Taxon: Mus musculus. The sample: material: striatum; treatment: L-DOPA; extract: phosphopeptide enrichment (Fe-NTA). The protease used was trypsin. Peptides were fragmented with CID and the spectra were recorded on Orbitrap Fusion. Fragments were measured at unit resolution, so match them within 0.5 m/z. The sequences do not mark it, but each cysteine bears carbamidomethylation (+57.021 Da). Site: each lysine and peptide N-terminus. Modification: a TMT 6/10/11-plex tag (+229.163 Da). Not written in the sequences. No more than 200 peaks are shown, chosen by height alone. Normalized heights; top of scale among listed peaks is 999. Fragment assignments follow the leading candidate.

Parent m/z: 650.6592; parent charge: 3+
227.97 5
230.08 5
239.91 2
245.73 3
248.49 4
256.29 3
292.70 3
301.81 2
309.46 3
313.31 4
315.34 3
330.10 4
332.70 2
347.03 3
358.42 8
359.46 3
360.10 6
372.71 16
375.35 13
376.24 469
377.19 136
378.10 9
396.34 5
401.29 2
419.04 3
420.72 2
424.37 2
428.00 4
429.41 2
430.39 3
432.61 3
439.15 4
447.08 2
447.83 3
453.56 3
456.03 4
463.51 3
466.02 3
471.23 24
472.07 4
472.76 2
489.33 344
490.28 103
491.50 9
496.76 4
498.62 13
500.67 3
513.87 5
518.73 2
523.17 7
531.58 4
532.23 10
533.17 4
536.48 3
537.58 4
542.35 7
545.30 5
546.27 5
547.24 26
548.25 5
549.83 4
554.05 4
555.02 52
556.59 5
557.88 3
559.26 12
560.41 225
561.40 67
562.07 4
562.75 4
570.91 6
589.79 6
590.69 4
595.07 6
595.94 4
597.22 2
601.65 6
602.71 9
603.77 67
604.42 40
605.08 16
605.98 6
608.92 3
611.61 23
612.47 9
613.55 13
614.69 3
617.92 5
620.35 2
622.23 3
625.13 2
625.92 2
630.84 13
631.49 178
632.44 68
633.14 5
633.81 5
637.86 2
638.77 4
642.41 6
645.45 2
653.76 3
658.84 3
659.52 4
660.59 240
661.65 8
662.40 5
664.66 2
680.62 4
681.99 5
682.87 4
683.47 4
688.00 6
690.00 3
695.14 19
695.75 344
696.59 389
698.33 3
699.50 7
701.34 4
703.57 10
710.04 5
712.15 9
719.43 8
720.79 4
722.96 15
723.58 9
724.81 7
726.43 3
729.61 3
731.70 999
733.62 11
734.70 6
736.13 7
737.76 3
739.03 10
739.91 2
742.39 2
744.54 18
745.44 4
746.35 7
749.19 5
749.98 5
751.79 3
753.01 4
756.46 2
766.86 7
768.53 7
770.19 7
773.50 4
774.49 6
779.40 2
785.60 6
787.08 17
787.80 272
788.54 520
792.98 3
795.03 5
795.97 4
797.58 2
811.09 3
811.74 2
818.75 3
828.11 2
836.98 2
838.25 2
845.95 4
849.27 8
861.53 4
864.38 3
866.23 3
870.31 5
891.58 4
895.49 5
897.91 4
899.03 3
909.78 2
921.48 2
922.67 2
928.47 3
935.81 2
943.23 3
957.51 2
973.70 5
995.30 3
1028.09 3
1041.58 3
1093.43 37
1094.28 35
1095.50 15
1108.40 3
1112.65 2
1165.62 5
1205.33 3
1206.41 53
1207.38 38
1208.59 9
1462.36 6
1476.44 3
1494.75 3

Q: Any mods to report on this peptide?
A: Yes. Present: phosphorylation on S2 and phosphorylation on S4.

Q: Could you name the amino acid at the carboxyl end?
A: The residue is lysine (K).

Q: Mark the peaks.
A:
376.24  y1 +K
489.33  y2 +I
560.41  y3 +A
631.49  y4 +A
1093.43  b7
547.24  b7++
1206.41  b8 +L
603.77  b8++
660.59  b9++ +I
695.75  b10++ +A
731.70  b11++ +A
787.80  b12++ +I
471.23  y2-H2O
555.02  b8-H3PO4++
611.61  b9-H3PO4++
377.19  y1 13C
472.07  y2-H2O 13C
490.28  y2 13C
561.40  y3 13C
632.44  y4 13C
1207.38  b8 13C

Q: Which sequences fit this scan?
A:
  GS[Phospho]VS[Phospho]EDELIAAIK: 99%

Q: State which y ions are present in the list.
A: y1, y2, y3 and y4.

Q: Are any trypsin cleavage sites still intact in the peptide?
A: None present.

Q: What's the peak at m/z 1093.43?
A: m/z 1093.43 is identified as b7, representing the first 7 residues (GSVSEDE), charge 1+.

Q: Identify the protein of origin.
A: Reticulon-1 (Rtn1, Q8K0T0), residues 349 to 361.